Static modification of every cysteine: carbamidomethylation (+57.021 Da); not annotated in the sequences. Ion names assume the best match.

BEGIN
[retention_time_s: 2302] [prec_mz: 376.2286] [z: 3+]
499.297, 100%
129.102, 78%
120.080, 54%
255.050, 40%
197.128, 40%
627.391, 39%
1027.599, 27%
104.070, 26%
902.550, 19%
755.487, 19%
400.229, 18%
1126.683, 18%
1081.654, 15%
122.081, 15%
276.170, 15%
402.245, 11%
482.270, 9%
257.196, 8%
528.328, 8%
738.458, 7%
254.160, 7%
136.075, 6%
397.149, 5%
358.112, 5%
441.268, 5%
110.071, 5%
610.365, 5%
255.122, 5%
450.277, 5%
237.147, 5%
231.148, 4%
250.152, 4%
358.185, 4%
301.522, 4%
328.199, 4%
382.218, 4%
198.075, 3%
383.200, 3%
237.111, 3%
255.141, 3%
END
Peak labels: 402.245 = y3 +RQV, 499.297 = y4 +P, 250.152 = y4²⁺, 627.391 = y5 +K, 755.487 = y6 +K, 902.550 = y7 +F, 301.522 = y7³⁺, 441.268 = b7²⁺, 738.458 = y6-NH3, 482.270 = b4-H2O, 610.365 = b5-H2O, 197.128 = a2, 254.160 = internal-PR, 257.196 = internal-KK, 276.170 = internal-FK, 382.218 = internal-PRQ, 120.080 = immonium F
Top candidate: (pyro)-QLFKKPRQV (confident, 99%)
Theoretical neutral mass: 1125.6659 Da; Intensity explained: 53%; Bond coverage: 6 of 8; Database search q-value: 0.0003; Source protein: Splicing factor ESS-2 homolog (ESS2, Q96DF8); Position in protein: 236-244; Measured neutral mass: 1125.664 Da

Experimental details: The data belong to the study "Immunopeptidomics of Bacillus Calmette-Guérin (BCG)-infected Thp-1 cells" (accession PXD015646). Experimental condition: organism: Homo sapiens infected with Mycobacterium bovis BCG; strain: THP-1; material: macrophage-like cells (PMA-differentiated); treatment: infection with BCG-GFP; extract: HLA class I-bound peptides (W6/32 immunoprecipitation); fraction: pooled odd HPLC fractions. These are peptides measured without any protease digest. The instrument used was Orbitrap Fusion Lumos.